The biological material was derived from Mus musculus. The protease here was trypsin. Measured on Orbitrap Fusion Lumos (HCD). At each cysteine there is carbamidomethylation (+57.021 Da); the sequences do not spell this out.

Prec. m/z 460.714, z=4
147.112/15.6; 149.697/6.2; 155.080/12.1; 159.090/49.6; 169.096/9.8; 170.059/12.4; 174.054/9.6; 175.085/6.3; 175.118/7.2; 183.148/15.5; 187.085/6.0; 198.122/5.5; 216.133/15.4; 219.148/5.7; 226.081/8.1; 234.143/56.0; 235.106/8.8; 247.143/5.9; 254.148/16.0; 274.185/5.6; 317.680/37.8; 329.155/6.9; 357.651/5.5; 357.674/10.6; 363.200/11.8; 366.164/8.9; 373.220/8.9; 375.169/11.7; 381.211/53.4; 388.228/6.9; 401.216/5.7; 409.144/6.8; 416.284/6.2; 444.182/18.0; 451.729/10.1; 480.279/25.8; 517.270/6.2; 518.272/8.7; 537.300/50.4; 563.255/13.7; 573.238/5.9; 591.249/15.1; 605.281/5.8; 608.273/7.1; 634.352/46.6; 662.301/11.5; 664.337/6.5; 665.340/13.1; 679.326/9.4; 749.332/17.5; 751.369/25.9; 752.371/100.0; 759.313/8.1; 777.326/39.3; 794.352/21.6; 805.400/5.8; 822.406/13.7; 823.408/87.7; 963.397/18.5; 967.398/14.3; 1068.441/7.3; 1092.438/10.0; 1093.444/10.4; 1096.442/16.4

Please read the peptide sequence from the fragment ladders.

Precursor at m/z 460.714 and 4+, hence neutral mass 1838.827 Da.

y series, read from the C-terminus, starting from water plus a proton (19.018):
y1 147.112: +128.094 = K
y2 234.143: +87.031 = S
y3 381.211: +147.068 = F
y4 480.279: +99.068 = V
y5 537.300: +57.021 = G
y6 634.352: +97.052 = P
Mass difference, last y ion to MH+: 1205.48 = unidentified residues

b-ion ladder, read starting at the N-terminus, from a single proton (1.007):
b ion 444.182: +443.175 = unidentified residues
b ion 591.249: +147.067 = F
b ion 777.326: +186.077 = W
b ion 963.397: +186.071 = W
b ion 1092.438: +129.041 = E

From b 1092.438, y 634.352 and the neutral mass: 114.05 = N

Partial sequence: [443.175 Da]FWWENPGVFSK.

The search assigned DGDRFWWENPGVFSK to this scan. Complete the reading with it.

The gap of 443.175 is DGDR, calculated 443.176.
Its calculated mass is 1838.838 Da, and the precursor gives 1838.827.

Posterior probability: 99%
Peak identities: 147.11 y1+; 155.08 PG internal; 159.09 immonium W; 216.13 y2-H2O+; 219.15 VF-CO internal; 234.14 y2+; 235.11 FS internal; 247.14 VF internal; 254.15 PGV internal; 317.68 y6++; 329.16 GDR internal; 363.20 y3-H2O+; 381.21 y3+; 401.22 PGVF internal; 444.18 b4+; 480.28 y4+; 537.30 y5+; 563.26 a5+; 573.24 b5-H2O+; 591.25 b5+; 605.28 DRFW internal; 634.35 y6+; 749.33 a6+; 759.31 b6-H2O+; 777.33 b6+; 963.40 b7+; 1092.44 b8+; 1093.44 b8+ M+1